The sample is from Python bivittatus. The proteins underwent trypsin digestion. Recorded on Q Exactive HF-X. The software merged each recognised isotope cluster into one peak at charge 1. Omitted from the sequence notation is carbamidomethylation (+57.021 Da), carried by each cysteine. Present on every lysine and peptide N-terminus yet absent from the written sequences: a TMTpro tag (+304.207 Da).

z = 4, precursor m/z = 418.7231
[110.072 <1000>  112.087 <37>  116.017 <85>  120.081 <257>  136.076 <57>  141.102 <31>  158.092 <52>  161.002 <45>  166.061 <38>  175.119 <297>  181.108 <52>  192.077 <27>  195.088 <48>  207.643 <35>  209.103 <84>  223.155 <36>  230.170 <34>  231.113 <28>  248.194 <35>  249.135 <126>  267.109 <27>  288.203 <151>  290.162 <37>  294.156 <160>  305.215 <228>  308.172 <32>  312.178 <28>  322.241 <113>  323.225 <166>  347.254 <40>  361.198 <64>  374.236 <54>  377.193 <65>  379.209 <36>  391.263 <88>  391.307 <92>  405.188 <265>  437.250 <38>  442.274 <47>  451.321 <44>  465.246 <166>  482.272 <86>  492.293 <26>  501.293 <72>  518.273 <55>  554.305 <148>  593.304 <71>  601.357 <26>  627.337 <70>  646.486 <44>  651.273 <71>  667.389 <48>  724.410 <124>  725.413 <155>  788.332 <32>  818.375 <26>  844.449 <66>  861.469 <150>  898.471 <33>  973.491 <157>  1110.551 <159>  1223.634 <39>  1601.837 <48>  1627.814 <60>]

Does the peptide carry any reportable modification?
None to report.

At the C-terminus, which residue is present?
Arginine (R)

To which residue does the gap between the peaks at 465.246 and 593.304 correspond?
The spacing of 128.058 matches glutamine (Q), whose residue mass is 128.059.

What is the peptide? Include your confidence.
CQFAHGIHELR - secure, 99%

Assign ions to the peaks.
110.072 imm H
112.087 imm R-17
120.081 imm F
158.092 y1-17
175.119 y1
181.108 internal AH-28
195.088 internal HG
209.103 internal AH
267.109 internal HE
288.203 y2
305.215 intact tag
308.172 internal HGI
379.209 internal AHGI
437.250 a1
465.246 b1
554.305 y4
593.304 b2
667.389 y5
724.410 y6
844.449 y7-17
861.469 y7